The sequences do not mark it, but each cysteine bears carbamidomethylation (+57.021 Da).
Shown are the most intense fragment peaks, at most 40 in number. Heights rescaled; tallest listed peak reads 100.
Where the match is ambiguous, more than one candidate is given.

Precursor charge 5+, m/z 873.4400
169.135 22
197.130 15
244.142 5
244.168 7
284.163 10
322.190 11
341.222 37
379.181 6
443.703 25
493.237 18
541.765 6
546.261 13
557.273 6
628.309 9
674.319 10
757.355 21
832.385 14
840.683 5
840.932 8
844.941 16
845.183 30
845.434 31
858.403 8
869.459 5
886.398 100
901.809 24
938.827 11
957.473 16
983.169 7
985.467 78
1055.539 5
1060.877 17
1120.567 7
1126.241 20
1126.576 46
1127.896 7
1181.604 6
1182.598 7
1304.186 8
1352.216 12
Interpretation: SRPSEAEEVPVSFDQPPEGSHLPCYNKVRTRGSIKRRP, uncertain
Fragment ions: b8 at 886.398 | b9 at 985.467 | b8++ at 443.703 | b7 at 757.355 | b9++ at 493.237 | a9 at 957.473 | internal-PVSFD at 546.261 | internal-PVS at 284.163 | internal-PVSFDQ at 674.319 | b6 at 628.309 | a8 at 858.403 | b7++ at 379.181 | b10++ at 541.765 | b5 at 557.273 | b2 at 244.142

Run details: Sampled organism(s): Homo sapiens. Which fragmentation method? HCD.